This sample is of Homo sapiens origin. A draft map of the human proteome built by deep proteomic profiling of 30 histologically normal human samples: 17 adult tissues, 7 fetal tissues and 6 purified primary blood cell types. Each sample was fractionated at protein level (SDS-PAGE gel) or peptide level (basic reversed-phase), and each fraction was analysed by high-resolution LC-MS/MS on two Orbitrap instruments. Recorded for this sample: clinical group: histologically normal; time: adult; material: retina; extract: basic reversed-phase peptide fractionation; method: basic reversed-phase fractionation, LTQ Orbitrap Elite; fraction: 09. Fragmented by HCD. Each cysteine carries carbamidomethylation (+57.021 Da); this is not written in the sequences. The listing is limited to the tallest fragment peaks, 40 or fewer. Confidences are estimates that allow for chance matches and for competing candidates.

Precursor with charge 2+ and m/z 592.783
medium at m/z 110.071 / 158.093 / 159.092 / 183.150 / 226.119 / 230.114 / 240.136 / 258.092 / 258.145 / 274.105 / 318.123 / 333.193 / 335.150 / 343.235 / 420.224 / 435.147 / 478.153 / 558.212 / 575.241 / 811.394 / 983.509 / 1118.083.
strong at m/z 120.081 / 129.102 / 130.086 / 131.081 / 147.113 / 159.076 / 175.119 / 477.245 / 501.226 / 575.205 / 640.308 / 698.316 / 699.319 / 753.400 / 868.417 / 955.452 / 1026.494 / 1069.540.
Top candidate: SAASDLYGSWK, probability 0.99
Mods: none
Formula: C53H77N13O18
Explained intensity: 52%
Bond coverage: 9 of 10
Source protein: Visual pigment-like receptor peropsin (RRH, O14718)
Position in protein: 82-92
Taxon: Homo sapiens
Peak identities: 129.102 y1-H2O; 130.086 y1-NH3; 131.081 a2; 147.113 y1; 159.076 b2; 159.092 imm. W; 230.114 b3; 274.105 internal ASD; 333.193 y2; 420.224 y3; 477.245 y4; 640.308 y5; 753.400 y6; 868.417 y7; 955.452 y8; 1026.494 y9